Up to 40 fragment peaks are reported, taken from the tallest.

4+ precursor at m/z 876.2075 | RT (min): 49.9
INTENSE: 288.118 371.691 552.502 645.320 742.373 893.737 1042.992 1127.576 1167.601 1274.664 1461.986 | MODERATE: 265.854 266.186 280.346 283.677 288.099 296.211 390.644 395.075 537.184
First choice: TADVVTLATHLAEETTERVNTPPVLTPPGSADAK, 0.60
Observed mass: 3500.801 Da
Fragment annotation: 645.320 [y7]; 742.373 [y8]; 371.691 [y8^2]; 288.118 [b3]

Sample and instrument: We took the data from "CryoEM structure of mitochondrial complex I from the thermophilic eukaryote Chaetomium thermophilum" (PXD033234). Source organism: Thermochaetoides thermophila. Sample conditions: material: purified mitochondrial complex I. Proteins were digested with trypsin. MS2 spectra: HCD, acquired on Orbitrap Fusion Lumos.